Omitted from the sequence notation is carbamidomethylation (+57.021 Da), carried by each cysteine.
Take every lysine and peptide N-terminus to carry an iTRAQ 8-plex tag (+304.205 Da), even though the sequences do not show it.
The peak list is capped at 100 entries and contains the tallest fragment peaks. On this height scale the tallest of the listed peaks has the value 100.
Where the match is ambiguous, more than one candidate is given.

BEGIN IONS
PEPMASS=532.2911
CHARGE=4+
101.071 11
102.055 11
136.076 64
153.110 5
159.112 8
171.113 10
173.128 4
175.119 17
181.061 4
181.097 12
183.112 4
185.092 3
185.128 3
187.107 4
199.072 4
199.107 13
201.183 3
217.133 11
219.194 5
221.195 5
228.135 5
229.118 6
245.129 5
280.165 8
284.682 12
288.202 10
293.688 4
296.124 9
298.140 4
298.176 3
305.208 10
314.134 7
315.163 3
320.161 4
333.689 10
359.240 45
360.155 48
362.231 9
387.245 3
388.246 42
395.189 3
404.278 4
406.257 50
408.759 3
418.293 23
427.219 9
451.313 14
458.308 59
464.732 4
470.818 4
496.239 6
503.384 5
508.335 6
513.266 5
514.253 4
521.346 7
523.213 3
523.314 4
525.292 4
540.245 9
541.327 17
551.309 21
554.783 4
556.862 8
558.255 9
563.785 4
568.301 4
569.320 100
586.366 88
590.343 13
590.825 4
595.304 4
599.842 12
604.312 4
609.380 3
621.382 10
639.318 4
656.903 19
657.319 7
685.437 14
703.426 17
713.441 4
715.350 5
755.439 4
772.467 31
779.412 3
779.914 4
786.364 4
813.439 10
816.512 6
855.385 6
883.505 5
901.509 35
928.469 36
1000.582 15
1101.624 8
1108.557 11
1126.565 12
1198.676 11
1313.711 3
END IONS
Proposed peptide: TYPFDPTVESVQVALR [0.99]
Explained intensity: 71%; Species: Phaeodactylum tricornutum; Measured neutral mass: 2125.135 Da
Fragment assignments: 101.07 -> imm Q | 102.06 -> imm E | 136.08 -> imm Y | 159.11 -> int. SV-28 | 171.11 -> int. VA | 175.12 -> y(1) | 181.10 -> int. PT-18 | 185.13 -> int. AL | 187.11 -> int. SV | 199.11 -> int. PT | 217.13 -> int. PF-28 | 228.14 -> int. VQ | 229.12 -> int. VE | 245.13 -> int. PF | 280.17 -> int. PTV-18 | 288.20 -> y(2) | 293.69 -> y(5)^2+ | 296.12 -> int. DPT-18 | 298.18 -> int. PTV | 314.13 -> int. DPT | 315.16 -> int. SVQ | 359.24 -> y(3) | 360.16 -> int. PFD | 406.26 -> b(1) | 427.22 -> int. PTVE | 458.31 -> y(4) | 514.25 -> int. PTVES | 541.33 -> a(2) | 551.31 -> y(10)^2+ | 558.26 -> int. PFDPT | 569.32 -> b(2) | 586.37 -> y(5) | 599.84 -> y(11)^2+ | 657.32 -> int. PFDPTV | 685.44 -> y(6) | 755.44 -> y(7)-17 | 772.47 -> y(7) | 779.41 -> y(14)^2+ | 779.91 -> y(14)^2+ 13C | 813.44 -> b(4) | 883.51 -> y(8)-18 | 901.51 -> y(8) | 928.47 -> b(5) | 1000.58 -> y(9) | 1101.62 -> y(10) | 1108.56 -> b(7)-18 | 1126.57 -> b(7) | 1198.68 -> y(11) | 1313.71 -> y(12)

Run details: Sample species: Phaeodactylum tricornutum. The sample: material: cells. Enzymatic digestion was performed using trypsin. Note that the instrument was LTQ Orbitrap Velos.